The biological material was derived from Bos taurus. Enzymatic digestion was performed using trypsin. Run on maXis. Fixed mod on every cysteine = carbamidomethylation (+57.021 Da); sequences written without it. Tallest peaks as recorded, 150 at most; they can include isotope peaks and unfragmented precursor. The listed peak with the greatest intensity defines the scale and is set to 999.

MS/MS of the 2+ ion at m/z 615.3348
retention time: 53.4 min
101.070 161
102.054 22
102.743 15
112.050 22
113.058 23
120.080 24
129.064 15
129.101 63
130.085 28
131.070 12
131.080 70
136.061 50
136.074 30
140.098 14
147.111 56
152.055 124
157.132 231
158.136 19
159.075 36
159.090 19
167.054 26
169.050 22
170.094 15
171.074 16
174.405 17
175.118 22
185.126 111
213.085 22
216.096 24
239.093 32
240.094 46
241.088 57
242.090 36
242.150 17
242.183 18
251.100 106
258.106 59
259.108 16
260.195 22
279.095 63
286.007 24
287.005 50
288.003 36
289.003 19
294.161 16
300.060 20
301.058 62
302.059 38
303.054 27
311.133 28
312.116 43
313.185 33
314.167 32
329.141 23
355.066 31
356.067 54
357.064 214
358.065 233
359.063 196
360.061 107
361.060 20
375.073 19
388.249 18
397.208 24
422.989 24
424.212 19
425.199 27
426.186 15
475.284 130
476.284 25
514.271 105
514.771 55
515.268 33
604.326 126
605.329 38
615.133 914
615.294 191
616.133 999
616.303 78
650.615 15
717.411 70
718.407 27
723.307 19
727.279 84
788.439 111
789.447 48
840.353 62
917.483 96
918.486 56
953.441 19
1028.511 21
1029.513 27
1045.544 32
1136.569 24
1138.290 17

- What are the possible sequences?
  ALQEALESQLK (confidence 0.99)

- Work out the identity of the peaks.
  147.111 -> y(1), 260.195 -> y(2), 388.249 -> y(3), 475.284 -> y(4), 604.326 -> y(5), 717.411 -> y(6), 788.439 -> y(7), 917.483 -> y(8), 1045.544 -> y(9), 185.126 -> b(2), 313.185 -> b(3), 129.101 -> y(1)-H2O, 130.085 -> y(1)-NH3, 242.183 -> y(2)-H2O, 1028.511 -> y(9)-NH3, 514.271 -> y(9)-H2O 2+, 424.212 -> b(4)-H2O, 425.199 -> b(4)-NH3, 953.441 -> b(9)-NH3, 157.132 -> a(2), 311.133 -> QEA-H2O internal, 314.167 -> EAL internal, 329.141 -> QEA internal, 101.070 -> Imm-Q, 102.054 -> Imm-E, 158.136 -> a(2) iso1, 476.284 -> y(4) iso1, 514.771 -> y(9)-H2O 2+ iso1, 515.268 -> y(9)-H2O 2+ iso2, 605.329 -> y(5) iso1, 789.447 -> y(7) iso1, 918.486 -> y(8) iso1

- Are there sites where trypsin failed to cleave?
  No site was missed.

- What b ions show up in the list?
  b2 and b3.